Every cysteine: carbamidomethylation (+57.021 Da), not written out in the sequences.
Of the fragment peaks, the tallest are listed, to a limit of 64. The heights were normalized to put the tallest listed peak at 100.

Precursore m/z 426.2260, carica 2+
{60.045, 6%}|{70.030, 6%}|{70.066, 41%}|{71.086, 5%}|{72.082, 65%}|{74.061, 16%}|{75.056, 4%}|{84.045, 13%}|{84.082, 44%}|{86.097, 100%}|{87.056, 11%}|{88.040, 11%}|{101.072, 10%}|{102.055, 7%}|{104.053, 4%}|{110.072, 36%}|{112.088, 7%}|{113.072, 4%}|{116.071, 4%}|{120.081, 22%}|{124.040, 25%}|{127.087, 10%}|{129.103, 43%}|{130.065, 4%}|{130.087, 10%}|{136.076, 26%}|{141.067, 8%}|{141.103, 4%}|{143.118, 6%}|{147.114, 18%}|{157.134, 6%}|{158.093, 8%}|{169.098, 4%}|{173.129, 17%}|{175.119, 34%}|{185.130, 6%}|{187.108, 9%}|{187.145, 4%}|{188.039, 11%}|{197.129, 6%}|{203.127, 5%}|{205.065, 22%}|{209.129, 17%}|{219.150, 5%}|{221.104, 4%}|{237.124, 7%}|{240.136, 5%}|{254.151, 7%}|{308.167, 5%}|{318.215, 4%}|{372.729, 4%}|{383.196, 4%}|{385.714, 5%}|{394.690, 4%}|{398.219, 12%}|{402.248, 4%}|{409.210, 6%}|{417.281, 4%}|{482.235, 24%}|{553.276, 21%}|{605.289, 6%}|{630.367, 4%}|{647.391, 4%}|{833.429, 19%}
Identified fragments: 147.114 (y1 +K), 318.215 (y2 +K[Carbamyl]), 417.281 (y3 +V), 647.391 (y5 +VM), 205.065 (b2 +GM[Oxidation]), 129.103 (y1-H2O), 130.087 (y1-NH3), 630.367 (y5-NH3), 141.067 (b2-CH4SO), 240.136 (b3-CH4SO), 72.082 (immonium V), 84.082 (immonium K-NH3), 104.053 (immonium M)
Top hit: GM[Oxidation]VMVK[Carbamyl]K 40%; other 60%
Precursor neutral mass: 850.437 Da

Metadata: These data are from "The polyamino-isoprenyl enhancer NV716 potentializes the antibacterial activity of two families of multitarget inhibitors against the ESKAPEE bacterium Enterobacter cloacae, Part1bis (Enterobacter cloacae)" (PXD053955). The specimen is from Enterobacter cloacae. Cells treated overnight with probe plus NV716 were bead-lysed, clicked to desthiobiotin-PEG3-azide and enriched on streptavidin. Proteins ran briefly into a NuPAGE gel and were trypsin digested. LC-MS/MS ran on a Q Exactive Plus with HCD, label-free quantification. Protease for the digest: trypsin. Acquired on Q Exactive Plus. Peaks come from MaxQuant's processed lists, in which most multiply charged fragments are given as 1+.